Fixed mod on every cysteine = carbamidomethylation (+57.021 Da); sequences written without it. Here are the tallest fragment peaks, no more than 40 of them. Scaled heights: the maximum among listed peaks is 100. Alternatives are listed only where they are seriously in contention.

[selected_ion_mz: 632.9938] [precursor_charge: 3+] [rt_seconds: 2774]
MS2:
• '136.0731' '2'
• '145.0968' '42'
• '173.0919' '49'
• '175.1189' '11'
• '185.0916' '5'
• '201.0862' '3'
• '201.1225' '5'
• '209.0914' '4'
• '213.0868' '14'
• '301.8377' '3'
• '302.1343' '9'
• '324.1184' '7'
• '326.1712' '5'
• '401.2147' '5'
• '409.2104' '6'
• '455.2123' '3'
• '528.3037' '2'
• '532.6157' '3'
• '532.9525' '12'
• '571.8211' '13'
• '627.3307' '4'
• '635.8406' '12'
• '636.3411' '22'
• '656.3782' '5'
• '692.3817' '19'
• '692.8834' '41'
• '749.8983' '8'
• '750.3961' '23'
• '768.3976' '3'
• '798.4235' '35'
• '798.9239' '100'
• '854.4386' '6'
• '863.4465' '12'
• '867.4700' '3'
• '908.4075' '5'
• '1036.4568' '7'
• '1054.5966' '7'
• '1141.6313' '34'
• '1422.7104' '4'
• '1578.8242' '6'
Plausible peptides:
  TAEPDLESGIVEVRPER: almost certain, 99%
Elemental formula: C80H133N23O30 | Precursor mass error: +0.4 ppm | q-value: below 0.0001 | Protein's organism: Sordaria macrospora | Neutral mass: 1895.960 Da
Peak assignments: 145.0968 [a2]; 173.0919 [b2]; 175.1189 [y1]; 185.0916 [int. PD-CO]; 201.0862 [int. AE]; 213.0868 [int. PD]; 302.1343 [b3]; 326.1712 [int. PDL]; 401.2147 [y3]; 455.2123 [int. EPDL]; 532.6157 [y14^3+]; 627.3307 [y11-NH3^2+]; 635.8406 [y11^2+]; 656.3782 [y5]; 692.3817 [y12^2+]; 749.8983 [y13^2+]; 768.3976 [y6-NH3]; 798.4235 [y14^2+]; 854.4386 [y15-NH3^2+]; 867.4700 [y7-NH3]; 1054.5966 [y9]; 1141.6313 [y10]; 1578.8242 [y14-NH3]

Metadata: Material from Sordaria macrospora was analysed. Sample details: strain: R19027 (wild type); genotype: wild type; genome: PRJNA391581; material: mycelium; time: 7 days; medium: BMM liquid medium; method: trypsin digestion, pH 8. Enzyme: trypsin.